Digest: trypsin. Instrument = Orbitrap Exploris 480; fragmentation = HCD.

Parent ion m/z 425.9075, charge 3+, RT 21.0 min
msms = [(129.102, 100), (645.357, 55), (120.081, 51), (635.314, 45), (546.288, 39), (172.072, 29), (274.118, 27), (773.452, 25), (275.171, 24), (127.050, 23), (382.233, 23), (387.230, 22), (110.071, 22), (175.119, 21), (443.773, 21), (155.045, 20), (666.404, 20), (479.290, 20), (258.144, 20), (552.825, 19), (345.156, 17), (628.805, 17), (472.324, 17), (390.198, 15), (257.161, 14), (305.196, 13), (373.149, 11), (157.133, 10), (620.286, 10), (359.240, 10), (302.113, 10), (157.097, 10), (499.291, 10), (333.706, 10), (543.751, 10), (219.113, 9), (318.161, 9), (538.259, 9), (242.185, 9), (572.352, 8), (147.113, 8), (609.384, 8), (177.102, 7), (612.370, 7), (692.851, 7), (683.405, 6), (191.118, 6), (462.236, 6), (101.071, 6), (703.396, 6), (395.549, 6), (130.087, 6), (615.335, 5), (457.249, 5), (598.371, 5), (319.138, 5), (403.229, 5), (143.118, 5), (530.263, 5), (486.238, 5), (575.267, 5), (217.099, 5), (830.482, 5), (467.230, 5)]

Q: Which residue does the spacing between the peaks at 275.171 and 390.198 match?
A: gap=115.027; residue=aspartate (D); residue mass=115.027

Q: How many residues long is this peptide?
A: It contains 12 residues.

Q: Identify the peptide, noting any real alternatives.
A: GNFAIKVGVDQK [99%]

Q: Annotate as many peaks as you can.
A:
- y1, 147.113
- y2, 275.171
- y3, 390.198
- y5, 546.288
- y6, 645.357
- y7, 773.452
- y7 2+, 387.230
- y8 2+, 443.773
- y9 2+, 479.290
- y10 2+, 552.825
- b2, 172.072
- b3, 319.138
- y1-H2O, 129.102
- y1-NH3, 130.087
- y2-H2O, 257.161
- y2-NH3, 258.144
- b2-NH3, 155.045
- b3-NH3, 302.113
- b4-NH3, 373.149
- b5-NH3, 486.238
- int(VG), 157.097
- int(FA-CO), 191.118
- int(FA), 219.113
- int(IK), 242.185
- Imm-Q, 101.071
- Imm-F, 120.081